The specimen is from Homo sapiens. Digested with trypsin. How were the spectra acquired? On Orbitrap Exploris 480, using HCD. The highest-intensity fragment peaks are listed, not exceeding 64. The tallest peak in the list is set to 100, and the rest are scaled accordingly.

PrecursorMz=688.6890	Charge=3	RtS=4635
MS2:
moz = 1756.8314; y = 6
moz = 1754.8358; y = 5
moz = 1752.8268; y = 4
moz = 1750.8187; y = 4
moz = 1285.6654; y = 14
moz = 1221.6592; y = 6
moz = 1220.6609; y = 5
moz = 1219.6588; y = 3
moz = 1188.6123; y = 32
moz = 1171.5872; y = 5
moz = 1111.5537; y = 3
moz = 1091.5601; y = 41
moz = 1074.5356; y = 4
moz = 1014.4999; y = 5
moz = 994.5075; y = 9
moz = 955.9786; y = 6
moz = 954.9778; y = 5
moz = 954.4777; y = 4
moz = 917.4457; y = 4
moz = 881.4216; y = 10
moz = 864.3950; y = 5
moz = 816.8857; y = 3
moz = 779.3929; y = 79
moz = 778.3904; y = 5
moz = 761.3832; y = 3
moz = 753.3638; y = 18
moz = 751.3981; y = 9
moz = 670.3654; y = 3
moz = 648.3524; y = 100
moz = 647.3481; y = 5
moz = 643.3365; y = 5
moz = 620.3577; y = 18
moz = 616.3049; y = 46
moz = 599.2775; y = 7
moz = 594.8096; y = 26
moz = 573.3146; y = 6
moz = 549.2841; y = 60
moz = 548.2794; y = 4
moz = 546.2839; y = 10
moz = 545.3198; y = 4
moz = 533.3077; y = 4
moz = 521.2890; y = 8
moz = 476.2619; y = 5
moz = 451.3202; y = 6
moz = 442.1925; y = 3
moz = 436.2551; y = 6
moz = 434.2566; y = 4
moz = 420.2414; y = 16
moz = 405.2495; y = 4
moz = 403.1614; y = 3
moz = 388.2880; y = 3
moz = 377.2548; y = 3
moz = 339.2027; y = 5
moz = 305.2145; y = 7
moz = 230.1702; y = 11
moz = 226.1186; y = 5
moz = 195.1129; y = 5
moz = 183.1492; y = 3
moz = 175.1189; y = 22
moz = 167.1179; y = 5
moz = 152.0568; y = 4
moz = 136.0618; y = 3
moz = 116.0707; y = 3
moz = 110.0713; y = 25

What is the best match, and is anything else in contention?
(tmtpro)-DEVMPPPLQHPQTDR, probability 99%

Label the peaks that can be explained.
175.1189: y1 | 616.3049: y5 | 753.3638: y6 | 881.4216: y7 | 994.5075: y8 | 1091.5601: y9 | 546.2839: y9 2+ | 1188.6123: y10 | 594.8096: y10 2+ | 1285.6654: y11 | 643.3365: y11 2+ | 420.2414: b1 | 549.2841: b2 | 648.3524: b3 | 779.3929: b4 | 599.2775: y5-NH3 | 864.3950: y7-NH3 | 1074.5356: y9-NH3 | 1171.5872: y10-NH3 | 761.3832: b4-H2O | 521.2890: a2 | 620.3577: a3 | 751.3981: a4 | 167.1179: internal PP-CO | 195.1129: internal PP | 226.1186: internal PQ | 339.2027: internal PLQ | 405.2495: internal PPPL | 436.2551: internal PPLQ | 442.1925: internal PQTD | 476.2619: internal PLQH | 533.3077: internal PPPLQ | 573.3146: internal PPLQH | 670.3654: internal PPPLQH | 110.0713: H immonium | 305.2145: whole tag

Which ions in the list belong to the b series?
b1, b2, b3 and b4.

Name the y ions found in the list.
y1, y5, y6, y7, y8, y9, y10 and y11.